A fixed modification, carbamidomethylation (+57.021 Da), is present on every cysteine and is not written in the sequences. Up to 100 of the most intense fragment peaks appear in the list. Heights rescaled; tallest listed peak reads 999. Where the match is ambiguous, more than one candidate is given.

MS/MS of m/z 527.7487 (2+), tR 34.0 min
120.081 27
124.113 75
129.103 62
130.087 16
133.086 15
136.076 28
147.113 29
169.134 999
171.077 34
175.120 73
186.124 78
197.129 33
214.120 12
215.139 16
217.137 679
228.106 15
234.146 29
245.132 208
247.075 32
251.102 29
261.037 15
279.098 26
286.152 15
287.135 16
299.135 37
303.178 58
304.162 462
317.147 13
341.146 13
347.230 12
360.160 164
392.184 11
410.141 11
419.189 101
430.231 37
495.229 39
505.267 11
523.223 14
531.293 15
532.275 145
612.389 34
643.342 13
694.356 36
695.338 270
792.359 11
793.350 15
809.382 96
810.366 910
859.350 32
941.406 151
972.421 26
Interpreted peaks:
Y immonium: 136.076
y1: 175.120
a2: 217.137
b2: 245.132
MD internal: 247.075
DY-CO internal: 251.102
DY internal: 279.098
y2-H2O: 286.152
y2-NH3: 287.135
y2: 304.162
b3: 360.160
DYI internal: 392.184
MDY internal: 410.141
y3: 419.189
a4: 495.229
b4: 523.223
y4: 532.275
y5: 695.338
y6-H2O: 792.359
y6: 810.366
y7: 941.406
Peptide matches:
  LMDYIDQ(+0.98)R - 0.99
Modified residues: deamidation on Q7
Molecular formula: C45H71N11O16S
Theoretical neutral mass: 1053.4801 Da
Error: +2.6 ppm
Protein's organism: Homo sapiens
Precursor neutral mass: 1053.483 Da
Residues the ladder does not order: none

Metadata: The sample was sourced from Homo sapiens. Digestion was done with trypsin. The experiment used HCD for fragmentation.